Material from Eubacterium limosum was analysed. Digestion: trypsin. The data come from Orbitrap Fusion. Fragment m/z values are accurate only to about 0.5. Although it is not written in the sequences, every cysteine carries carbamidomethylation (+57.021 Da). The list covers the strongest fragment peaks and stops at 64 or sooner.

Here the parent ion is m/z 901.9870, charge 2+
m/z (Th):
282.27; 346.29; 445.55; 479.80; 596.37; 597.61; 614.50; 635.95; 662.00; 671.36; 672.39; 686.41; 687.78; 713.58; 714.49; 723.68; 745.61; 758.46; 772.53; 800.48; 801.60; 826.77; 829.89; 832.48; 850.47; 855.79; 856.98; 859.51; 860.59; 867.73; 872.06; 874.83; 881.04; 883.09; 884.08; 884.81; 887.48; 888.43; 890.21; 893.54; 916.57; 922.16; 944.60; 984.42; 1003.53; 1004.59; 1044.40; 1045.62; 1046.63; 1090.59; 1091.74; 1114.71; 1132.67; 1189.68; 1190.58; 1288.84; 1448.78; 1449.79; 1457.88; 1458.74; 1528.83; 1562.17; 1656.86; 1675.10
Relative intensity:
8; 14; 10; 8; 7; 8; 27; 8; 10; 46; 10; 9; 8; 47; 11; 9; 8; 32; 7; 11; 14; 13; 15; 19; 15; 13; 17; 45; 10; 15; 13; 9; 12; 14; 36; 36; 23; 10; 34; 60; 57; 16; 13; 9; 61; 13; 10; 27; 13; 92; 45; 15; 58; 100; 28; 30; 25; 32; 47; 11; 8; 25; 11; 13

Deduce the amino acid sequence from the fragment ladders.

For precursor m/z 901.9870 and charge 2+: neutral mass 1801.959 Da.

y ions in order from the C-terminus, measured from water plus a proton (19.018):
y? 346.29: +327.27 = residues not identified by this step
y? 671.36: +325.07 = residues not identified by this step
y? 758.46: +87.10 = S
y? 859.51: +101.05 = T
y? 916.57: +57.06 = G
y? 1003.53: +86.96 = S
y? 1090.59: +87.06 = S
y? 1189.68: +99.09 = V
y? 1288.84: +99.16 = V
y? 1448.78: +159.94 = C(+57.02)
The gap from the last y ion to the whole peptide (MH+) is 354.19, which corresponds to residues not identified by this step

b ladder (N-terminus first), start = proton (1.007):
b? 614.50: +613.49 = residues not identified by this step
b? 713.58: +99.08 = V
b? 800.48: +86.90 = S
b? 887.48: +87.00 = S
b? 944.60: +57.12 = G
b? 1045.62: +101.02 = T
b? 1132.67: +87.05 = S
b? 1457.88: +325.21 = residues not identified by this step
b? 1528.83: +70.95 = A
b? 1656.86: +128.03 = K/Q
Step from the last b ion to MH+ less water: 128.10 = K/Q

Sequence with mass gaps: [354.19 Da]CVVSSGTS[325.21 Da]A(K/Q)(K/Q).

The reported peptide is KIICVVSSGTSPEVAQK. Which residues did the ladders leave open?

The gap of 354.19 is KII, calculated 354.263.
The gap of 325.21 is PEV, calculated 325.164.
Peptide mass: 1801.961 Da (calculated).

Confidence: 99%
Fragment assignments:
- 346.29: y3
- 596.37: b5-H2O
- 597.61: b5-NH3
- 614.50: b5
- 635.95: y13-H2O++
- 671.36: y6
- 672.39: y6 isotope
- 713.58: b6
- 714.49: b6 isotope
- 758.46: y7
- 772.53: a7
- 800.48: b7
- 859.51: y8
- 860.59: y8 isotope
- 887.48: b8
- 888.43: b8 isotope
- 916.57: y9
- 944.60: b9
- 1003.53: y10
- 1004.59: y10 isotope
- 1045.62: b10
- 1046.63: b10 isotope
- 1090.59: y11
- 1091.74: y11 isotope
- 1114.71: b11-H2O
- 1132.67: b11
- 1189.68: y12
- 1190.58: y12 isotope
- 1288.84: y13
- 1448.78: y14
- 1457.88: b14
- 1458.74: b14 isotope
- 1528.83: b15
- 1656.86: b16